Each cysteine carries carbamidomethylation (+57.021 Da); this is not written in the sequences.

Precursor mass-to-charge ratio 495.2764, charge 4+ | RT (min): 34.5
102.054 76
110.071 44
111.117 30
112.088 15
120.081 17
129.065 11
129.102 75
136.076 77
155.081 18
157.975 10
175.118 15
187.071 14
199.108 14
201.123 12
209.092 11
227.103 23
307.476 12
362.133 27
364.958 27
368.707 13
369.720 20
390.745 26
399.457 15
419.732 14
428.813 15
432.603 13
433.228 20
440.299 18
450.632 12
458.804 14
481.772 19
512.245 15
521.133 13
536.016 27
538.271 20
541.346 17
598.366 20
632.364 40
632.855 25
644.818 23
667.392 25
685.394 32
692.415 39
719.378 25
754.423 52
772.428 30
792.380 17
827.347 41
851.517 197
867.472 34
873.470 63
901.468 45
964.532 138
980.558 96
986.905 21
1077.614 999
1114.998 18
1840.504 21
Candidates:
- GRILTGSSEPEAAPAPRRL [secure]
Mass error: +0.5 ppm
Bonds covered: 10 of 18
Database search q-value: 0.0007
Precursor neutral mass: 1977.076 Da
Residues the ladder does not order: G1-L4, A13-A15, P16-L19
Explained peaks:
102.054 76 imm. E
110.071 44 ?
111.117 30 ?
112.088 15 imm. R-NH3
120.081 17 ?
129.065 11 ?
129.102 75 ?
136.076 77 ?
155.081 18 ?
157.975 10 ?
175.118 15 ?
187.071 14 ?
199.108 14 EP-CO internal
201.123 12 ?
209.092 11 EP-H2O internal
227.103 23 EP internal
307.476 12 ?
362.133 27 ?
364.958 27 ?
368.707 13 ?
369.720 20 ?
390.745 26 y(7)(2+)
399.457 15 ?
419.732 14 ?
428.813 15 ?
432.603 13 ?
433.228 20 ?
440.299 18 b(4)
450.632 12 ?
458.804 14 ?
481.772 19 y(9)-H2O(2+)
512.245 15 ?
521.133 13 ?
536.016 27 ?
538.271 20 ?
541.346 17 b(5)
598.366 20 b(6)
632.364 40 ?
632.855 25 ?
644.818 23 ?
667.392 25 b(7)-H2O
685.394 32 b(7)
692.415 39 y(6)-NH3
719.378 25 b(15)(2+)
754.423 52 b(8)-H2O
772.428 30 b(8)
792.380 17 ?
827.347 41 ?
851.517 197 y(8)
867.472 34 ?
873.470 63 ?
901.468 45 b(9)
964.532 138 ?
980.558 96 y(9)
986.905 21 ?
1077.614 999 y(10)
1114.998 18 ?
1840.504 21 ?

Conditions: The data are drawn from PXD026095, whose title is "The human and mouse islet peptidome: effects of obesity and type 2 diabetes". Species listed for the study: Homo sapiens and Mus musculus. Enzyme field: none; sample not digested. Note that the instrument was Q Exactive.